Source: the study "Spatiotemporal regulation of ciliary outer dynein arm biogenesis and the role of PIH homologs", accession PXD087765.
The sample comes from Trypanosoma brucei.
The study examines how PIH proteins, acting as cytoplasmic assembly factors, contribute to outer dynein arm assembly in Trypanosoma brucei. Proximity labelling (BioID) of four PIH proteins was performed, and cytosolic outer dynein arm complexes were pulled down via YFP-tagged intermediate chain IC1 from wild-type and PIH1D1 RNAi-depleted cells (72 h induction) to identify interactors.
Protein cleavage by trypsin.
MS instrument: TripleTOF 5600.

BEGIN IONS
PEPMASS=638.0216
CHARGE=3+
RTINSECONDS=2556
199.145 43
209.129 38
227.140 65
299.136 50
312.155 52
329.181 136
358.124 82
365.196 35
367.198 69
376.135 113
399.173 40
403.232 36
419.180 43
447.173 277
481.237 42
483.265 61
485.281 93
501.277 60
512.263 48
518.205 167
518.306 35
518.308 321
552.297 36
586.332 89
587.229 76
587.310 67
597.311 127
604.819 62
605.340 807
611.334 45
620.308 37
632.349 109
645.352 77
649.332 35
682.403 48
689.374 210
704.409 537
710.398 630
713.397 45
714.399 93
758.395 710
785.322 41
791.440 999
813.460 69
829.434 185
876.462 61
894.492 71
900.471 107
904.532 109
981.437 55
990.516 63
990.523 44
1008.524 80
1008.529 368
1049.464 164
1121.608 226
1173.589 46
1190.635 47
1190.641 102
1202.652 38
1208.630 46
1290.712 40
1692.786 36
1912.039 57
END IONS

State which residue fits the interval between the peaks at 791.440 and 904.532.
A residue mass of 113.084, that of leucine or isoleucine (L/I), matches the observed gap of 113.092.

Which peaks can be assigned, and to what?
199.145: b2; 299.136: int(PSN); 365.196: int(HNI); 399.173: int(FHN); 501.277: y4-NH3; 512.263: int(FHNI); 518.308: y4; 597.311: b5; 604.819: b11 2+; 605.340: y5; 632.349: precursor-NH3 3+; 645.352: b12-H2O 2+; 682.403: a6; 704.409: y6; 710.398: b6; 791.440: y7; 904.532: y8; 990.516: b9-H2O; 1008.524: b9; 1121.608: b10; 1190.635: b11-H2O; 1202.652: y11; 1208.630: b11; 1912.039: precursor

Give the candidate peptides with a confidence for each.
VVFHNIPSNLSVSPFVR
Confidence: very strong

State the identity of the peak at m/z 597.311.
The ion observed at m/z 597.311 is b5. It represents the first 5 residues (VVFHN), charge 1+.

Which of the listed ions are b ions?
b2, b5, b6, b9, b10 and b11.

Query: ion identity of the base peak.
The identity of the m/z 791.440 peak is y7: the last 7 residues (SVSPFVR), charge 1+.